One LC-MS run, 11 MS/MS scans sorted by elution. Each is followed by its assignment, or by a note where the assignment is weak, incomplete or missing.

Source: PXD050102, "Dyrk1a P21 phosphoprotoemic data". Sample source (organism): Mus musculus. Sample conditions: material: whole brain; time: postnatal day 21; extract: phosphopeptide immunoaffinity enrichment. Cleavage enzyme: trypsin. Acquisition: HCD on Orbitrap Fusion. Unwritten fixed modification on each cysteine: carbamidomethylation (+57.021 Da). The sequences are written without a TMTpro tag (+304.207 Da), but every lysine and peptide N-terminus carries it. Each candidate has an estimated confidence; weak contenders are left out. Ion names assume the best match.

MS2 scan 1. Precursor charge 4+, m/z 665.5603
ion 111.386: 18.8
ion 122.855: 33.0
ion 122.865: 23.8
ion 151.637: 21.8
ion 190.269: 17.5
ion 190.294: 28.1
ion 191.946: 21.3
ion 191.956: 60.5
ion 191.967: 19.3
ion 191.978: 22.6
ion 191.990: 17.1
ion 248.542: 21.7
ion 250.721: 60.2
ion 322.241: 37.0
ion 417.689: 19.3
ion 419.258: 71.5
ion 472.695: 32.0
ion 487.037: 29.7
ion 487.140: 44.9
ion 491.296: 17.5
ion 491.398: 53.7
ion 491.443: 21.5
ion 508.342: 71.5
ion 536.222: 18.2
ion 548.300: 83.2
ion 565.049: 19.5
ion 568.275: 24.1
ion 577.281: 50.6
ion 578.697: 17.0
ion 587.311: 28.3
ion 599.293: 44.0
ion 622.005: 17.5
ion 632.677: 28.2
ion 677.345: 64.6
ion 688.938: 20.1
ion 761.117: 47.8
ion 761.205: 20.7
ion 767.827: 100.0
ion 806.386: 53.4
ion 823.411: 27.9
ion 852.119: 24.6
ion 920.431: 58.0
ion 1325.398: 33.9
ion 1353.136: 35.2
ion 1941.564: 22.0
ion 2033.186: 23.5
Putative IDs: no reliable match

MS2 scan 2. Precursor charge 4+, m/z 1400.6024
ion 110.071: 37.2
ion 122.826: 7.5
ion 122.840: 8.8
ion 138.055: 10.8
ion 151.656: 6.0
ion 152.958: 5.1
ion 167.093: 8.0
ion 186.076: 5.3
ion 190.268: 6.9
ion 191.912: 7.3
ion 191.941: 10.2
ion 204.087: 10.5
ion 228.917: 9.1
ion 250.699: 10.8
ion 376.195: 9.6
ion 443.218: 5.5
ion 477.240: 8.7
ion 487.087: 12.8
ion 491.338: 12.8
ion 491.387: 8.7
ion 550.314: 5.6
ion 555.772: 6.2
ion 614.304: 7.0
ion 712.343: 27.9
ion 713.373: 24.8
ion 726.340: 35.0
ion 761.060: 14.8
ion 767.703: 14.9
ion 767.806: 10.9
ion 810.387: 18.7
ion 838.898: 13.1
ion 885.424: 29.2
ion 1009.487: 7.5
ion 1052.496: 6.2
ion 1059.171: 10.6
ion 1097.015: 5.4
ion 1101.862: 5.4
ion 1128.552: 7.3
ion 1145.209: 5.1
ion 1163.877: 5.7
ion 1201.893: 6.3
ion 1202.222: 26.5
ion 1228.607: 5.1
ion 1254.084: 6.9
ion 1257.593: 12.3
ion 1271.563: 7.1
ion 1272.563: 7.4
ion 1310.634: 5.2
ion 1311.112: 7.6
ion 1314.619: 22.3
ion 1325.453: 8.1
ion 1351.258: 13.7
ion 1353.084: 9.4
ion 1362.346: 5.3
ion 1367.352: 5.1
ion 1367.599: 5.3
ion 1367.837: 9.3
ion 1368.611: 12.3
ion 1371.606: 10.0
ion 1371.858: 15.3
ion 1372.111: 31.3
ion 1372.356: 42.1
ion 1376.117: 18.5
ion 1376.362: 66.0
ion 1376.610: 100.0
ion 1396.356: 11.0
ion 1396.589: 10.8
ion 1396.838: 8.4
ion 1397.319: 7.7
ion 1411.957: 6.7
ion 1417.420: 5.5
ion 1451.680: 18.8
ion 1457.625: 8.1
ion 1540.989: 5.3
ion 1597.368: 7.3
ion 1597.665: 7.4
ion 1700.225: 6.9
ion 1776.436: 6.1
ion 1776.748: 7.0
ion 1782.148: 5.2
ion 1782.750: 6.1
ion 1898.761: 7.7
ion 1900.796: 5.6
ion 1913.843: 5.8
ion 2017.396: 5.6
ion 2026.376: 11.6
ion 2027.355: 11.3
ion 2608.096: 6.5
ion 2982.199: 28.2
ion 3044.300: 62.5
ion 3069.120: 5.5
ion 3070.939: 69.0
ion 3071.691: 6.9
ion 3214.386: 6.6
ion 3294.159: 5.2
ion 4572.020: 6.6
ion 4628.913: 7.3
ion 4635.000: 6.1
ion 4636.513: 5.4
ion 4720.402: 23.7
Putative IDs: unassigned

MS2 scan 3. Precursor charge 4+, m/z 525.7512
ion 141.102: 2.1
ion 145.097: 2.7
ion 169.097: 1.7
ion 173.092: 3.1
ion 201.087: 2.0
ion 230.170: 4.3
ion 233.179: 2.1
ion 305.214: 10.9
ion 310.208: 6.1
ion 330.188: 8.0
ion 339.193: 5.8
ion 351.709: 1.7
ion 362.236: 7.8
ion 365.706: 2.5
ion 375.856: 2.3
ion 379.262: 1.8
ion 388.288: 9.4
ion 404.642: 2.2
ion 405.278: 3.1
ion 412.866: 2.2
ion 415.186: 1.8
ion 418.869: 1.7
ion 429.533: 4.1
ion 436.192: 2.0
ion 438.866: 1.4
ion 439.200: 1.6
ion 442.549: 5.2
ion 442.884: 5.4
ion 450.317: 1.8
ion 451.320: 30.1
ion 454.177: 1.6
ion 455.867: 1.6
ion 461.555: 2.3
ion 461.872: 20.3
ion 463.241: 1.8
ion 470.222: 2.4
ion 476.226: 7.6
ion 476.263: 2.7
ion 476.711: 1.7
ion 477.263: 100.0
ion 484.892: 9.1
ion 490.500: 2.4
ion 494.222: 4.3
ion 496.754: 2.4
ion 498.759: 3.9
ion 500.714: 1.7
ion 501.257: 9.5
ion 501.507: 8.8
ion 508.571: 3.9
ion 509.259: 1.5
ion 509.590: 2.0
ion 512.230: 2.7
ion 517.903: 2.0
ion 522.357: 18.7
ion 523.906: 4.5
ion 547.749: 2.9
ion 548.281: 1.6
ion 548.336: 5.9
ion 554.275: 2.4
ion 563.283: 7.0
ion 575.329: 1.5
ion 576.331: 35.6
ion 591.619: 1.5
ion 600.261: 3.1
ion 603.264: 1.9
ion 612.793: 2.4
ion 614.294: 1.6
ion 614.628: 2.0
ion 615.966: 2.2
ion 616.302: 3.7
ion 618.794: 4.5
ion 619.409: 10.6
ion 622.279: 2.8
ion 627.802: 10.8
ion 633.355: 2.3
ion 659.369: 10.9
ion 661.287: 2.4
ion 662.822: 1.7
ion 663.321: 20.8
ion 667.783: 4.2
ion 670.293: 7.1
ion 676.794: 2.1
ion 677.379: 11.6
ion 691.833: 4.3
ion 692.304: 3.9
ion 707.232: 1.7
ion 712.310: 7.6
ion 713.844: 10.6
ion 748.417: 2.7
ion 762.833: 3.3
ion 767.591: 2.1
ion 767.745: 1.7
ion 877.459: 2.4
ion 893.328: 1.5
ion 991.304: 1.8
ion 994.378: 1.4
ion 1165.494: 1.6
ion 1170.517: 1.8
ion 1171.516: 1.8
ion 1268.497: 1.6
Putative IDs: none found

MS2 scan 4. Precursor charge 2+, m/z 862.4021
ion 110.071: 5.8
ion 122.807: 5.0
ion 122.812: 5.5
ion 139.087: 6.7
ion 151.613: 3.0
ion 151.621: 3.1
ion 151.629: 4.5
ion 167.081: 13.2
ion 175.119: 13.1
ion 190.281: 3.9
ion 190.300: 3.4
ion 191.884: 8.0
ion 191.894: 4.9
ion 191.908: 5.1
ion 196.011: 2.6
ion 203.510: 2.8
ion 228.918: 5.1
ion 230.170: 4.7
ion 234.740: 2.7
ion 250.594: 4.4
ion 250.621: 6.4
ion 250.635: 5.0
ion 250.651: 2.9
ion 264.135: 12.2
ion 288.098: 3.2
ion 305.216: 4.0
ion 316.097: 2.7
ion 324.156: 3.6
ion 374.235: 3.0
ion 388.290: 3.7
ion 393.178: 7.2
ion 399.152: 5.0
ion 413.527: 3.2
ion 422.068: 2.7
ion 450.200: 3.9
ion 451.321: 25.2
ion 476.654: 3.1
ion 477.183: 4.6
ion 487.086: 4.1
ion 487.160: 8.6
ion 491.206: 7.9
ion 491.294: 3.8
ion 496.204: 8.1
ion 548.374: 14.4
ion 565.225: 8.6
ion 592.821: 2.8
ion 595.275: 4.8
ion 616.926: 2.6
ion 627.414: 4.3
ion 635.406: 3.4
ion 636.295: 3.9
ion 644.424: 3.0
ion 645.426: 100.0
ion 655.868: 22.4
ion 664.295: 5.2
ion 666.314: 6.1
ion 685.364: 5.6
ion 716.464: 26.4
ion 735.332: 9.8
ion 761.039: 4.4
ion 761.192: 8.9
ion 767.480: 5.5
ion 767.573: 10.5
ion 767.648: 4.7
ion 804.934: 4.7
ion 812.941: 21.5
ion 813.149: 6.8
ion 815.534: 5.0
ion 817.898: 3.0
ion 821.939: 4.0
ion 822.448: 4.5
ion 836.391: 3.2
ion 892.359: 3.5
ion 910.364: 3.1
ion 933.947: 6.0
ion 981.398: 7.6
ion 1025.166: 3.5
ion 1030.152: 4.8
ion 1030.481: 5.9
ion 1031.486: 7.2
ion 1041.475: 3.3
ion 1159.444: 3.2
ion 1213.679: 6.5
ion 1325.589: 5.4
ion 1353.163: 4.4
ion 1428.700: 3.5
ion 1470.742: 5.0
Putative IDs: no confident match

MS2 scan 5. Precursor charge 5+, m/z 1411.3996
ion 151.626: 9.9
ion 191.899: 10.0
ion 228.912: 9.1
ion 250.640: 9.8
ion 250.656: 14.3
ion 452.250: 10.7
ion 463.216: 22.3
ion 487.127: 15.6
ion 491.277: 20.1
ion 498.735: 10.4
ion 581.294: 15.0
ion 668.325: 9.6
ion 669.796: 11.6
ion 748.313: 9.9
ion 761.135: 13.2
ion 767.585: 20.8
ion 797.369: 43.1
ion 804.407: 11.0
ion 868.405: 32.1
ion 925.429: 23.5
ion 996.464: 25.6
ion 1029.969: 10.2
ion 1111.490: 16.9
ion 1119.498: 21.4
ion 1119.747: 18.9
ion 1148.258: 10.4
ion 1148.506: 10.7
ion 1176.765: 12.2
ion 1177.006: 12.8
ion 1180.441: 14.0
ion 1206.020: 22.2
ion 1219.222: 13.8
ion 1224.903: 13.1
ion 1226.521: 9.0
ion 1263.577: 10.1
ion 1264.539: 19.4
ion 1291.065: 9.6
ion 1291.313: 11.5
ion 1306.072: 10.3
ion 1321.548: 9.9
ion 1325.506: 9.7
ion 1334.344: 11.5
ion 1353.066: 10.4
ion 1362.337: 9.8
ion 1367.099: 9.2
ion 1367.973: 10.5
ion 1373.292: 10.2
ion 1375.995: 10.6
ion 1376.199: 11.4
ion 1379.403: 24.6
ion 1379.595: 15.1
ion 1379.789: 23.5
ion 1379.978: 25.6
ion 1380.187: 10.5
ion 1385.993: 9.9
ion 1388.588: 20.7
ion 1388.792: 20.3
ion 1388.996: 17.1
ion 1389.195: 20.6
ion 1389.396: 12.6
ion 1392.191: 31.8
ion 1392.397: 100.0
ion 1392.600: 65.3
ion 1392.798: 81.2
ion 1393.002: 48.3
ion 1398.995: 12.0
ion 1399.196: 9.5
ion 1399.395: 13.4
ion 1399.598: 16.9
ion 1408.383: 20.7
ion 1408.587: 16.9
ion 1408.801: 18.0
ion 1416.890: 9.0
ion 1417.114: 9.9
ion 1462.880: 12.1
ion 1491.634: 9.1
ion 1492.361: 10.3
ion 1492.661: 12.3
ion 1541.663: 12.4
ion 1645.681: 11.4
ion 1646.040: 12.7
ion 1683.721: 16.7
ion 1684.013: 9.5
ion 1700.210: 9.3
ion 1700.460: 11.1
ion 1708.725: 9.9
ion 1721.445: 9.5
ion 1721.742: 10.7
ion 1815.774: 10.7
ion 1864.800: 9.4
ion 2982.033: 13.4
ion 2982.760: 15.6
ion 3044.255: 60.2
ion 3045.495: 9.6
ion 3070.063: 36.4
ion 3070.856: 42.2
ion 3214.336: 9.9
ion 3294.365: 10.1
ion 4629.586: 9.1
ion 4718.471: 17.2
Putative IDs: unknown

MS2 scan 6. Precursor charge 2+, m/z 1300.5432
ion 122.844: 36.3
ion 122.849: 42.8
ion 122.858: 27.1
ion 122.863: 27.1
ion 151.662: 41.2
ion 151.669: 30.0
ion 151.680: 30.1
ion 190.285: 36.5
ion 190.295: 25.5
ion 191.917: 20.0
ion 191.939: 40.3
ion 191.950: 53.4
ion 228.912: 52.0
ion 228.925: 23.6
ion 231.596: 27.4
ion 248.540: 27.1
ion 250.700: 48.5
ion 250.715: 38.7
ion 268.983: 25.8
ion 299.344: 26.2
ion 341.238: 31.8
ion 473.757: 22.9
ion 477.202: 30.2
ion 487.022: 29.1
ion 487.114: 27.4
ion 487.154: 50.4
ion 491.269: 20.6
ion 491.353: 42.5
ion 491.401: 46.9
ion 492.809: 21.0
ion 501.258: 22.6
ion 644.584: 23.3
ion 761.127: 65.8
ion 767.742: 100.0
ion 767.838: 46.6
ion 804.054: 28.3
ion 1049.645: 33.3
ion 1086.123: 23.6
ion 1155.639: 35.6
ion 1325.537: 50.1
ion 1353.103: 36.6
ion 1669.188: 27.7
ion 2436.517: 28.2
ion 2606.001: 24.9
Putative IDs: unassigned

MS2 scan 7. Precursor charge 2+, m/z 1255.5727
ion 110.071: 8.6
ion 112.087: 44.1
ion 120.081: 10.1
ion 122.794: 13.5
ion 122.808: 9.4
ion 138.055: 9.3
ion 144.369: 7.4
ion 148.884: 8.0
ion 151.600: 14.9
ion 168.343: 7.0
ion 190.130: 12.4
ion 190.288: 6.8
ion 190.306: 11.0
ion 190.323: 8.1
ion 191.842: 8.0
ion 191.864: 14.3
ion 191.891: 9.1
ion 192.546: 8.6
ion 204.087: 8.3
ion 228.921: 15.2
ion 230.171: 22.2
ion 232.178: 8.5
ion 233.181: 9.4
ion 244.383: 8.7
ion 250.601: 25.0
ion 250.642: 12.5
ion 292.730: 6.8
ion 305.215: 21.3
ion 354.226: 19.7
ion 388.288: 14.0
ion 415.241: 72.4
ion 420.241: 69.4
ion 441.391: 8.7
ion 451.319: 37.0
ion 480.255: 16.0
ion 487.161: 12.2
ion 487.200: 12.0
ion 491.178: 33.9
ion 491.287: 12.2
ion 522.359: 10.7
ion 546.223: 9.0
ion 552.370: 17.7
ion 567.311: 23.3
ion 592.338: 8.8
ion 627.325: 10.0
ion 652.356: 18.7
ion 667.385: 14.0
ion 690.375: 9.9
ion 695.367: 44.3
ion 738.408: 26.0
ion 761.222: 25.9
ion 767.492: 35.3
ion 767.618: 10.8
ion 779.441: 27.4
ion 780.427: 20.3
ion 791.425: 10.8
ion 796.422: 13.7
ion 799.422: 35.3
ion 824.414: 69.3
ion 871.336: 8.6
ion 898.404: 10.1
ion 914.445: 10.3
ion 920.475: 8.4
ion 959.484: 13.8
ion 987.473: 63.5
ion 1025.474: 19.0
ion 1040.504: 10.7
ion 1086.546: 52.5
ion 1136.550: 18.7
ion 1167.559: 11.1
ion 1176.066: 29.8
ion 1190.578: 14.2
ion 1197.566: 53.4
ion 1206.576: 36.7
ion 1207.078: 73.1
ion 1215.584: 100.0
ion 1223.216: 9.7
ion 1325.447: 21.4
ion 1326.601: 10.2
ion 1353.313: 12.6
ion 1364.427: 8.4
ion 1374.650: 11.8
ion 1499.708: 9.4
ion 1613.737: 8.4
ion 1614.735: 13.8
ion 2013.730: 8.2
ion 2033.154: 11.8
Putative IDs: unassigned

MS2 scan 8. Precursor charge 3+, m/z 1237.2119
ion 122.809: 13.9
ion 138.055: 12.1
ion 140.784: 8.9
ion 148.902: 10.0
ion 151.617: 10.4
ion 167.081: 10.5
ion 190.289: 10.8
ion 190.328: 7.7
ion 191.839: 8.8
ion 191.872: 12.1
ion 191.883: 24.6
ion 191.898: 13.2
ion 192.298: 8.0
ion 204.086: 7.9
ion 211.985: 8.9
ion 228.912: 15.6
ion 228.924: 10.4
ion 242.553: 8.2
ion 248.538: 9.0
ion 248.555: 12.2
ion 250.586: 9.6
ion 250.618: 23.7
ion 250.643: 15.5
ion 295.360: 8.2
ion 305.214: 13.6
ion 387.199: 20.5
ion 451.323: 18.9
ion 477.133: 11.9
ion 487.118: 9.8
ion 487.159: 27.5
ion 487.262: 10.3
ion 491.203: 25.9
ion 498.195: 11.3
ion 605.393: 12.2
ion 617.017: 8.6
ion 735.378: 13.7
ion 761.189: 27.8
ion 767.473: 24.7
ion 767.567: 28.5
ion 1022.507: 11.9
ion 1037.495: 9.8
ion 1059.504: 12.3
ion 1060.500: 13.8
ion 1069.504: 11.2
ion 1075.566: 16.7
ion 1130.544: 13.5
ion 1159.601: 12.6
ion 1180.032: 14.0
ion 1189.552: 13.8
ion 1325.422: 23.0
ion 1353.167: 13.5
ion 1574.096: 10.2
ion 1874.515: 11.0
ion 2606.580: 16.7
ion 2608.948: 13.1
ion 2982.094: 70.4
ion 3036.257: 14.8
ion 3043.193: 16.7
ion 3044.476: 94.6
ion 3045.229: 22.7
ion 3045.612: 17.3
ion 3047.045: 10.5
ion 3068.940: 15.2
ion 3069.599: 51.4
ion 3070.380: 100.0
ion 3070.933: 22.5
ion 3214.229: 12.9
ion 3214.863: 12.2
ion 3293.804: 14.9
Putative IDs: not identified

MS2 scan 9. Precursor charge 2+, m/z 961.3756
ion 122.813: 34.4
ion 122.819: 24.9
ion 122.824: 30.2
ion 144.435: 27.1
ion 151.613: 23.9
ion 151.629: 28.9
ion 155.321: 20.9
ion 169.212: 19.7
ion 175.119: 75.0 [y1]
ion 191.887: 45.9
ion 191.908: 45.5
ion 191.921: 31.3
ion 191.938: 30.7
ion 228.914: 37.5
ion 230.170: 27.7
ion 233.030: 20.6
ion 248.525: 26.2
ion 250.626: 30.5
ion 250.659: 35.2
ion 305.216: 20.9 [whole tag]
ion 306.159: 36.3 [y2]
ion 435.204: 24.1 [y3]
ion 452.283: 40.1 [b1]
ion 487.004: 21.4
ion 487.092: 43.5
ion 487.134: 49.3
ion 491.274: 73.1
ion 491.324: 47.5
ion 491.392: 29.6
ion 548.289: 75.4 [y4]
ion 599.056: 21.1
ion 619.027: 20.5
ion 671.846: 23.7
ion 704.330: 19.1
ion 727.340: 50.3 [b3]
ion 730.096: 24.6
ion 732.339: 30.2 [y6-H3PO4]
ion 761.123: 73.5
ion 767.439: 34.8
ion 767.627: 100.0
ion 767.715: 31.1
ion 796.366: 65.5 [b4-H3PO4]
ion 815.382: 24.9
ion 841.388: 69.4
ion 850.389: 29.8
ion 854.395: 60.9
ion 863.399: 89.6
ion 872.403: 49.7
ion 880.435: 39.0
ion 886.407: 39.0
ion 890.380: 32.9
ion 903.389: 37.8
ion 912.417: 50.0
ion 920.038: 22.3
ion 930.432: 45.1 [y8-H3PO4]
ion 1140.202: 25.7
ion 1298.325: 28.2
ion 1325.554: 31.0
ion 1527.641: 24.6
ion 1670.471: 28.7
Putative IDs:
1) FCDS[Phospho]PTS[Phospho]DLEMR, probability 80%
2) FCDS[Phospho]PT[Phospho]SDLEMR, probability 15%

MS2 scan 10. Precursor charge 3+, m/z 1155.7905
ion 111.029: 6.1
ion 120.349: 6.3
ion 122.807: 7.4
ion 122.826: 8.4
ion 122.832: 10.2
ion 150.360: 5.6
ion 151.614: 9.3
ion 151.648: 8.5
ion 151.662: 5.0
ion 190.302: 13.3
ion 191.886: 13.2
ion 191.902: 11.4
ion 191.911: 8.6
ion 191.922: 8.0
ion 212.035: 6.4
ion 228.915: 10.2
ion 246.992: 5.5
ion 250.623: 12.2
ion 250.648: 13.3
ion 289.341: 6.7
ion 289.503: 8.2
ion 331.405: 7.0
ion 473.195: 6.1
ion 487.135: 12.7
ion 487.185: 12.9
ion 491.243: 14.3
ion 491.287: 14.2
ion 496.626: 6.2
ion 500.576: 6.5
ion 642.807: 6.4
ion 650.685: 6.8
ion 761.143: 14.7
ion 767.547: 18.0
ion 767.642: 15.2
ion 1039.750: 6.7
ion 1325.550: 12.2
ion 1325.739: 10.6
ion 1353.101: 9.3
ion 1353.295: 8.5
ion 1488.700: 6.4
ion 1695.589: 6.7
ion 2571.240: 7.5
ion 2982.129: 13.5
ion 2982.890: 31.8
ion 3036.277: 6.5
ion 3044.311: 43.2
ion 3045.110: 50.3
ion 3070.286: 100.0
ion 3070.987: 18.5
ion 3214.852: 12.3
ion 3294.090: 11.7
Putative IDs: not identified

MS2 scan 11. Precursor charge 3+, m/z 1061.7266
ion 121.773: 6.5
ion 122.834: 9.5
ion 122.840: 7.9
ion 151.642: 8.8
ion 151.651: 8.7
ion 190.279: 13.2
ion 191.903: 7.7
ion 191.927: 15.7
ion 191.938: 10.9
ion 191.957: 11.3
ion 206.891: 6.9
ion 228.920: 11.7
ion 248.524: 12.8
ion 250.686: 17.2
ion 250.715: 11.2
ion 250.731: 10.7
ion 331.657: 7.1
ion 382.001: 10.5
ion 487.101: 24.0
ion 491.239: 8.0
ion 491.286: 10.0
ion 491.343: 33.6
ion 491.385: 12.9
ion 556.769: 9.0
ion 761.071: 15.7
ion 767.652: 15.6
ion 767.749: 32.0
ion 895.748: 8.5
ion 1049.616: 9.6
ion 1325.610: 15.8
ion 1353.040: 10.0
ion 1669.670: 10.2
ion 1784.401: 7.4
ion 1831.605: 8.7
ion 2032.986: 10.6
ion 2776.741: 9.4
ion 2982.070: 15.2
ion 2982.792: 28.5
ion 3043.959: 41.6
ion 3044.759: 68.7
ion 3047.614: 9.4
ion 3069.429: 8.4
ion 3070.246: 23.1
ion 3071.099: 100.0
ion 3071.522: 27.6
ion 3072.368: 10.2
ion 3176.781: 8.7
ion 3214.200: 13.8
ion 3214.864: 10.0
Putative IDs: no reliable match